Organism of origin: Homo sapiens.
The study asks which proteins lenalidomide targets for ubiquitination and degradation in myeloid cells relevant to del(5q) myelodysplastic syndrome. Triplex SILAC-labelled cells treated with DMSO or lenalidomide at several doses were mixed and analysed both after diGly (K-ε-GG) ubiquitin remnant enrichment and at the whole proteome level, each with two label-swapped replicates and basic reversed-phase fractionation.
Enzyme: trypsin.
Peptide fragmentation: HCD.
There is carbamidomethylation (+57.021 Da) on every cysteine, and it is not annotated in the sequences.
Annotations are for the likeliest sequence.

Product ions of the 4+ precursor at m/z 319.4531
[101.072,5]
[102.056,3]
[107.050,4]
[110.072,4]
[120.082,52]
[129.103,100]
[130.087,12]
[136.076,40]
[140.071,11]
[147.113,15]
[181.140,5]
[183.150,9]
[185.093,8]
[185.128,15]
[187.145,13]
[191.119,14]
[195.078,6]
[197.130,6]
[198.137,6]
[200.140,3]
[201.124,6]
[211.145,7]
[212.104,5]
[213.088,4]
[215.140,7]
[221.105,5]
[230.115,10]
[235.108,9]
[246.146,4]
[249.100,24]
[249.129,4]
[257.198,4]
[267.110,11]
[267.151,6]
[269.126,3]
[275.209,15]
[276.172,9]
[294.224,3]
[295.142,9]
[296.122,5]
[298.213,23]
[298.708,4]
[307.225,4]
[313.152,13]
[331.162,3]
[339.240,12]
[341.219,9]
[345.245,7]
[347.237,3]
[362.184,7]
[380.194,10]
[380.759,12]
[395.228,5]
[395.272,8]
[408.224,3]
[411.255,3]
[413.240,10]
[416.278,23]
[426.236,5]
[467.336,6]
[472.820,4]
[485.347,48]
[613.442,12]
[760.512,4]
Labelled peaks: y1 +K at 147.113, y2 +K at 275.209, y4 +PI at 485.347, y5 +K at 613.442, y5²⁺ at 307.225, y6 +F at 760.512, y6²⁺ at 380.759, y7²⁺ +A at 416.278, y8²⁺ +L at 472.820, b2 +QT at 230.115, b3 +T at 331.162, y1-H2O at 129.103, y1-NH3 at 130.087, y2-H2O at 257.198, y4-H2O at 467.336, y5-NH3²⁺ at 298.708, b2-H2O at 212.104, b2-NH3 at 213.088, b3-H2O at 313.152, b4-H2O at 426.236, a1 at 101.072, internal KPI at 339.240, Imm-F at 120.082
Ranked matches: {"QTTLAFKPIKK": "very strong"}
Elemental formula: C60H103N15O15
Precursor mass error: +5.9 ppm
Matched intensity: 52%
Bonds covered: 8 of 10
From protein: DNA topoisomerase 2-alpha (TOP2A, P11388)
Taxon: Homo sapiens
Measured neutral mass: 1273.783 Da
Order not fixed by the main ion series: Q1-T2, P8-I9